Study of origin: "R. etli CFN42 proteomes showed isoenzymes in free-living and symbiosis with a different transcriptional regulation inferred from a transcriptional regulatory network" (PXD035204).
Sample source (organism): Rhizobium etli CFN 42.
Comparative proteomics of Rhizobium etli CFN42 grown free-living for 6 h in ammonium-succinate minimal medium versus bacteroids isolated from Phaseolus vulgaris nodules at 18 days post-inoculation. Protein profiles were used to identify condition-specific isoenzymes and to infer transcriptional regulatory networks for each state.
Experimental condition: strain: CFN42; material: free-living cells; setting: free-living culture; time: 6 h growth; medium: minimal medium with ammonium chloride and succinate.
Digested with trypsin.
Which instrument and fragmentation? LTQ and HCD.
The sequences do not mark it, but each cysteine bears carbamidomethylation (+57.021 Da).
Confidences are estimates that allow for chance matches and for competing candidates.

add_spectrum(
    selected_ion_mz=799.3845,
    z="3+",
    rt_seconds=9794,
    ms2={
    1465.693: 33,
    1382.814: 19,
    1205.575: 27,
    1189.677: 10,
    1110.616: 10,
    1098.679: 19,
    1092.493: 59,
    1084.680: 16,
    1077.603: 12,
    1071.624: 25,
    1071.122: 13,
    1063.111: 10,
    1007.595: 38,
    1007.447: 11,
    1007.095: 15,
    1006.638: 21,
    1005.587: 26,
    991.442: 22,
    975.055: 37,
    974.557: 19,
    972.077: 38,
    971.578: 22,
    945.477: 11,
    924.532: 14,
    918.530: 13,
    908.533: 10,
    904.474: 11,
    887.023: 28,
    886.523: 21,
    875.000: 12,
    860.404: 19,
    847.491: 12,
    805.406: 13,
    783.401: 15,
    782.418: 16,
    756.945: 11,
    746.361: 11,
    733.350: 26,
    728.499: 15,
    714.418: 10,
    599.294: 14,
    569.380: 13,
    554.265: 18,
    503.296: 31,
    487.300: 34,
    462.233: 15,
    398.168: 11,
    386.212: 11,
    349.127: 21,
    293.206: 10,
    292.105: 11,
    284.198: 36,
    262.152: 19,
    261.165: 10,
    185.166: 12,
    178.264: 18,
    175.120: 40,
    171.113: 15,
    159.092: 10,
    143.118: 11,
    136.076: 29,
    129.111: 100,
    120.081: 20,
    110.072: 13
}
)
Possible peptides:
#1 LGIVGDFDNPYLTMNFHAESR 99%
Modifications: none; Chemical formula: C107H158N28O33S; Precursor mass error: +2.1 ppm; Intensity explained: 32%; Cleavages seen: 13 of 20; Taxon: Rhizobium etli; Measured neutral mass: 2395.132 Da; Stretches of unproven order: L1-G2, G5-N9, P10-Y11, A18-E19
Identified fragments: immonium H (110.07), immonium F (120.08), immonium Y (136.08), a2 (143.12), b2 (171.11), y1 (175.12), y2 (262.15), b3 (284.20), y4 (462.23), y5 (599.29), y12++ (733.35), y6 (746.36), y7 (860.40), y8 (991.44), y17++ (1007.45), y9 (1092.49), y10 (1205.58), y12 (1465.69)